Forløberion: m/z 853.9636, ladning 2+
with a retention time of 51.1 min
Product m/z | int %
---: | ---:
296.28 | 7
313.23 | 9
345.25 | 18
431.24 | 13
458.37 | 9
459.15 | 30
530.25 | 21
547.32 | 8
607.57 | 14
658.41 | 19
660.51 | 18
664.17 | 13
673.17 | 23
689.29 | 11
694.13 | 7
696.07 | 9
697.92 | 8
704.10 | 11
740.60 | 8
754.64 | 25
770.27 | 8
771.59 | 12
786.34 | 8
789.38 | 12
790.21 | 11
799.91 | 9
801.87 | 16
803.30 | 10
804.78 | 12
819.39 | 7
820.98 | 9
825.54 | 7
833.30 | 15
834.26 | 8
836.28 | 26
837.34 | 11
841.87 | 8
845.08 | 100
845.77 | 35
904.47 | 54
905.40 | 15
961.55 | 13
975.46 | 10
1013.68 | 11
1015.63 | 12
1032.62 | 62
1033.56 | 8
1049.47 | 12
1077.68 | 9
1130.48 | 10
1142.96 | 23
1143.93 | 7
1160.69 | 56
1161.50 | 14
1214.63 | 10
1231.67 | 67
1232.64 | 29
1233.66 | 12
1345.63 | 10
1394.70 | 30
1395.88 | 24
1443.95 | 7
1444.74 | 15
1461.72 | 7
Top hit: QALYAQQDETTLVVK (99%)
Mods: none | Formula: C75H123N19O26 | Precursor error: +14.0 ppm | Explained intensity: 66% | Cleavages seen: 11 of 14
Peak annotations:
  296.28 b3-NH3
  313.23 b3
  345.25 y3
  458.37 y4
  459.15 b4-NH3
  530.25 b5-NH3
  547.32 b5
  658.41 b6-NH3
  660.51 y6
  697.92 y12(2+)
  754.64 y13(2+)
  786.34 b7-NH3
  789.38 y7
  803.30 b7
  845.08 prec-H2O(2+)
  845.77 prec-NH3(2+)
  904.47 y8
  905.40 y8 13C
  1032.62 y9
  1033.56 y9 13C
  1130.48 b10-H2O
  1160.69 y10
  1161.50 y10 13C
  1214.63 y11-NH3
  1231.67 y11
  1232.64 y11 13C
  1345.63 b12-NH3
  1394.70 y12
  1395.88 y12 13C
  1444.74 b13-NH3
  1461.72 b13

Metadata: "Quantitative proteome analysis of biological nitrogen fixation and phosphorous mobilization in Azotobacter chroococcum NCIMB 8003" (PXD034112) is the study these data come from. The protease used was trypsin. Instrument: Orbitrap Fusion, CID. Fragment m/z values are accurate only to about 0.5.